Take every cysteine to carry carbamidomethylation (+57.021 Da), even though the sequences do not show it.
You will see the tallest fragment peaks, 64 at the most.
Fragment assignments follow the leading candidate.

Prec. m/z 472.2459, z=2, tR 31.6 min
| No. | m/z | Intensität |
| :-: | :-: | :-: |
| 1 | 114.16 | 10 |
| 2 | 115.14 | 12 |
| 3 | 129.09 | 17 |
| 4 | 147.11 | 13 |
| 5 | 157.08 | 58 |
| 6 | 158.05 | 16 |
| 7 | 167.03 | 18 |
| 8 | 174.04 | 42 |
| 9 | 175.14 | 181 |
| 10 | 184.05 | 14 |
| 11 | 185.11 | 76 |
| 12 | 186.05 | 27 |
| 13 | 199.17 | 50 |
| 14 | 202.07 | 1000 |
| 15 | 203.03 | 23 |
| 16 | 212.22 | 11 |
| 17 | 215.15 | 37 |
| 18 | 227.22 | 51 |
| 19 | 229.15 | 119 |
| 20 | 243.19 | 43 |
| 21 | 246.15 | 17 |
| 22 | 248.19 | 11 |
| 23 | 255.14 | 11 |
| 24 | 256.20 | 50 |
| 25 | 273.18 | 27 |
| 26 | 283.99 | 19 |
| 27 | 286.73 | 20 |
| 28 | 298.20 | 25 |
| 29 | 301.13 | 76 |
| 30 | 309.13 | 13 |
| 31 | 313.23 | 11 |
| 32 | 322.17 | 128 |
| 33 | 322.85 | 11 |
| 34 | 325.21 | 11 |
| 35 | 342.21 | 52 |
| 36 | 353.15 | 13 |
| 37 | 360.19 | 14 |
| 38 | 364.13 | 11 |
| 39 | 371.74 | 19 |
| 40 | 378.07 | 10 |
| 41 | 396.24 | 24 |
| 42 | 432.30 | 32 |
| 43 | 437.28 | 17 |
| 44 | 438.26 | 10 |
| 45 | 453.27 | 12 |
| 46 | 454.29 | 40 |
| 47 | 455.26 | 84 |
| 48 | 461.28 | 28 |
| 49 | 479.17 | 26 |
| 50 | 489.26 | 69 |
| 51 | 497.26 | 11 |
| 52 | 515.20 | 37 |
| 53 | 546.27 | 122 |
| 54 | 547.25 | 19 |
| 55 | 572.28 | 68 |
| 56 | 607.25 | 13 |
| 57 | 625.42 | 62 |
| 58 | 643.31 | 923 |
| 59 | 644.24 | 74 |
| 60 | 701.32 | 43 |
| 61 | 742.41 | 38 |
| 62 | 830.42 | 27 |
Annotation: 174.04 (a2); 185.11 (b2-NH3); 202.07 (b2); 273.18 (a3); 301.13 (b3); 322.17 (y7^2+); 432.30 (y4); 455.26 (b5); 489.26 (y5); 546.27 (y6); 547.25 (y6 isotope); 643.31 (y7); 644.24 (y7 isotope); 742.41 (y8)
Peptide matches:
* SNVPGGPSTK [99%]
Modified residues: none
Monoisotopic mass: 942.4771 Da
Error: +0.2 ppm
Share of listed intensity explained: 65%
Bond coverage: 5 of 9
Precursor neutral mass: 942.477 Da
Residues the ladder does not order: S1-N2, P7-K10

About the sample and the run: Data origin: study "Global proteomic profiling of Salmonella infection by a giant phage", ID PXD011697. Organism of origin: Salmonella phage SPN3US. Experimental condition: material: cells; medium: M9CA medium with glucose. Peptides were generated by digestion with trypsin. Instrument of acquisition: Orbitrap Fusion Lumos. Fragment m/z values are accurate only to about 0.5.